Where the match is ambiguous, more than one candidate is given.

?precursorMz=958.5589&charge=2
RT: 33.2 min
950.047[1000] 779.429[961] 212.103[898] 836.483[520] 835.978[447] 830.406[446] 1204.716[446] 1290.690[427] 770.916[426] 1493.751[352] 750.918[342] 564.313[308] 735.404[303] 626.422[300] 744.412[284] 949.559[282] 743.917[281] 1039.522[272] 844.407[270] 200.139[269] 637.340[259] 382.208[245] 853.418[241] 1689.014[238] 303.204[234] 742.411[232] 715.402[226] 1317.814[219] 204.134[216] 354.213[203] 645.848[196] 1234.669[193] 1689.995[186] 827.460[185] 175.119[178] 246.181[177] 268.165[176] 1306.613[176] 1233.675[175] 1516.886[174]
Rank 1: QVTAAQLH[Carbamidomethyl]LRDPVAIVK
Assignment confidence: possible, 55%
Not ruled out: QVTAAQLHLRD[Carbamidomethyl]PVAIVK - unlikely, 20%; something else - unlikely, 25%
The fragments leave the site open.
Marked peaks (top candidate):
* 950.047 = precursor-NH3++
* 779.429 = b_14++
* 836.483 = y_15-NH3++
* 835.978 = b_15++
* 1204.716 = y_10+
* 1290.690 = b_11+
* 770.916 = b_14-NH3++
* 735.404 = b_13-NH3++
* 626.422 = y_6+
* 744.412 = b_13++ 13C
* 949.559 = precursor-H2O++
* 743.917 = b_13++
* 200.139 = a_2+
* 637.340 = b_11-NH3++
* 382.208 = b_4-H2O+
* 1317.814 = y_11+
* 645.848 = b_11++
* 827.460 = b_15-NH3++
* 246.181 = y_2+
* 268.165 = internal PVA
* 1516.886 = y_13+

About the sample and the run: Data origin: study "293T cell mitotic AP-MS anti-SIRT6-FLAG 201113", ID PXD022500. This sample is of Homo sapiens origin. Paclitaxel-arrested 293T cells lysed, anti-FLAG immunoprecipitation, SDS-PAGE, in-gel tryptic digestion; nano-LC C18 120 min gradient, Q Exactive HF-X DDA, ion trap CID MS/MS; Sequest HT/Proteome Discoverer and SAINT scoring. Sample conditions: strain: HEK293T; material: cells; treatment: paclitaxel (mitotic arrest); time: mitosis; medium: DMEM with 10% fetal bovine serum; extract: anti-FLAG immunoprecipitation, in-gel digest. Proteins were subjected to digestion with trypsin. Tandem mass spectra were obtained by HCD.